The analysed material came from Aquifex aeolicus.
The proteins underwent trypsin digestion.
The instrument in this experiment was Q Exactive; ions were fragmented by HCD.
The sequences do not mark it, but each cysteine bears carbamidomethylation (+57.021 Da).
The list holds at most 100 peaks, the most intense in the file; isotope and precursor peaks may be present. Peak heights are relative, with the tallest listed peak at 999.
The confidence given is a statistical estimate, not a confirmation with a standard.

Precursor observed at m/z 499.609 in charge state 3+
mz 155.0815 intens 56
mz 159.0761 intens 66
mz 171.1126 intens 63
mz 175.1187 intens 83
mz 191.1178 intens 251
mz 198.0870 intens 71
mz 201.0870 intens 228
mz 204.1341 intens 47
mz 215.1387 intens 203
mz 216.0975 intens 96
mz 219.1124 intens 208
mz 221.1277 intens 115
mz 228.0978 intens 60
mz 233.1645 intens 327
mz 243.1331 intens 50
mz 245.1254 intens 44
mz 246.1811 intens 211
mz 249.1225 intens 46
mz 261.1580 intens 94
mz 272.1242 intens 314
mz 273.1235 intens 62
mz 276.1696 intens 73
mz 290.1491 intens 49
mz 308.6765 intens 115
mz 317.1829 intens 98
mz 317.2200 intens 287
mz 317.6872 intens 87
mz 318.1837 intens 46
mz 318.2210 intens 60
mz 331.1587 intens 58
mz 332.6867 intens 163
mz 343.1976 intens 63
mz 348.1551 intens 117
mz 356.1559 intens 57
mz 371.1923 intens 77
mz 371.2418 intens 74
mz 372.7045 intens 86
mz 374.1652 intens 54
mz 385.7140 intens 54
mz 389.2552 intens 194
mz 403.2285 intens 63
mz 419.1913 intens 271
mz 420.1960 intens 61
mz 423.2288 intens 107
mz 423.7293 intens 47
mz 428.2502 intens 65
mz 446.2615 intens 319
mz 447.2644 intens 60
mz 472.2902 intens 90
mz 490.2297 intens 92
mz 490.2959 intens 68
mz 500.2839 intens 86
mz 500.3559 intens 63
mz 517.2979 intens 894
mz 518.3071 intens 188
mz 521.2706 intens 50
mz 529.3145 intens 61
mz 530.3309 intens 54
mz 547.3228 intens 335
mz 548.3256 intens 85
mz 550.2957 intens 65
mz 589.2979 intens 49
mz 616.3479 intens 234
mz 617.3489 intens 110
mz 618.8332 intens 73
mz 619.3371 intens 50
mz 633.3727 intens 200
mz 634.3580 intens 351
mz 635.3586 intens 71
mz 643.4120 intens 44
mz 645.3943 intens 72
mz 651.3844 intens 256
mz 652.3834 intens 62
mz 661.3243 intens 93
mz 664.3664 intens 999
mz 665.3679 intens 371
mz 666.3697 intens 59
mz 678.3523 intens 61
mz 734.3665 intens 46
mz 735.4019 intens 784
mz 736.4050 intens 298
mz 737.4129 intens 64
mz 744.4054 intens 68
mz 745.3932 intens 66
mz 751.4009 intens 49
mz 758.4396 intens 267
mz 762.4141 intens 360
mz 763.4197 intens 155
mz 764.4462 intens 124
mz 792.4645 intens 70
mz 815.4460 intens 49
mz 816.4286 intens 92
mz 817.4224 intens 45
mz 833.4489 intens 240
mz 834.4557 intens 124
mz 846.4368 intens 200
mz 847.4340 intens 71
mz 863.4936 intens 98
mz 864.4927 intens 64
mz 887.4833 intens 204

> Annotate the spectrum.
y2 +VK	246.1811
y3 +A	317.2200
y4 +E	446.2615
y5 +A	517.2979
y6 +F	664.3664
y6++	332.6867
y7 +A	735.4019
b2 +KF	276.1696
b3 +I	389.2552
b4 +T	490.2959
b5 +G	547.3228
b6 +S	634.3580
b7 +Q	762.4141
b8 +A	833.4489
y4-H2O	428.2502
y8-NH3	846.4368
y8-H2O++	423.2288
b3-H2O	371.2418
b4-H2O	472.2902
b5-H2O	529.3145
b6-H2O	616.3479
b6-H2O++	308.6765
b7-H2O	744.4054
b7-NH3	745.3932
b7-H2O++	372.7045
b8-H2O	815.4460
b8-NH3	816.4286
TG internal	159.0761
AV internal	171.1126
AF-CO internal	191.1178
SQ-H2O internal	198.0870
AE internal	201.0870
IT internal	215.1387
SQ internal	216.0975
AF internal	219.1124
FI-CO internal	233.1645
FI internal	261.1580
AEA internal	272.1242
AFA internal	290.1491
FAE internal	348.1551
AEAV internal	371.1923
TGSQ internal	374.1652
AFAE internal	419.1913
y3 iso1	318.2210
AFAE internal iso1	420.1960
y8-H2O++ iso1	423.7293
y4 iso1	447.2644
b5 iso1	548.3256
b6-H2O iso1	617.3489
b6 iso1	635.3586
y6 iso1	665.3679
y6 iso2	666.3697
y7 iso1	736.4050
y7 iso2	737.4129
b7 iso1	763.4197
b8 iso1	834.4557
y8-NH3 iso1	847.4340

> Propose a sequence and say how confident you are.
KFITGSQAFAEAVK
Estimated confidence: confident, 99%

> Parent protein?
Ferredoxin oxidoreductase alpha subunit (forA2, O67229), residues 21 to 34.

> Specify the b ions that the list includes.
b2, b3, b4, b5, b6, b7 and b8.

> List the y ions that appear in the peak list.
y2, y3, y4, y5, y6 and y7.